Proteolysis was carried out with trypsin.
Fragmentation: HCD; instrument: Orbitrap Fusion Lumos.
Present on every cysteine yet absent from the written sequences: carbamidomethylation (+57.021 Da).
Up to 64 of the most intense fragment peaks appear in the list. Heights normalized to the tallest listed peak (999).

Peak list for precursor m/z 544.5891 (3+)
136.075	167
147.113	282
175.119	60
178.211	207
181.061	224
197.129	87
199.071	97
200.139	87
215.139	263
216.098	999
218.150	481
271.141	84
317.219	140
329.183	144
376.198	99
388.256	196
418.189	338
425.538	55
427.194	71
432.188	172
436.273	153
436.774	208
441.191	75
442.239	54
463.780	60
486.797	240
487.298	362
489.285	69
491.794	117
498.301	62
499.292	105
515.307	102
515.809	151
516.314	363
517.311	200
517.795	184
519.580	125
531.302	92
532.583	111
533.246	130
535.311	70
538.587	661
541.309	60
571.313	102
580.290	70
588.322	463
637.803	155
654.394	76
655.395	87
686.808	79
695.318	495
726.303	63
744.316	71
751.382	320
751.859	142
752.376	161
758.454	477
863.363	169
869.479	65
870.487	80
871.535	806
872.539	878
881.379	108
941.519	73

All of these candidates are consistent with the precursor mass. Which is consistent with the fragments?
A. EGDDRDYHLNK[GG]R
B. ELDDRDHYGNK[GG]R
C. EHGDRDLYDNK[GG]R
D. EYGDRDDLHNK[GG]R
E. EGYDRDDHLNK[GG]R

Answer: B
Matched b and y ions by option: 3 for A, 12 for B, 3 for C, 3 for D and 3 for E.

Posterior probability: 99%
Assigned peaks:
mz,ion
175.119,y1
531.302,y3
588.322,y4
751.382,y5
376.198,y5++
580.290,y8++
637.803,y9++
425.538,y9+++
695.318,y10++
751.859,y11++
744.316,b6
881.379,b7
441.191,b7++
686.808,y10-NH3++
726.303,b6-H2O
863.363,b7-H2O
432.188,b7-H2O++
215.139,a2
538.587,p-H2O+++
136.075,imm. Y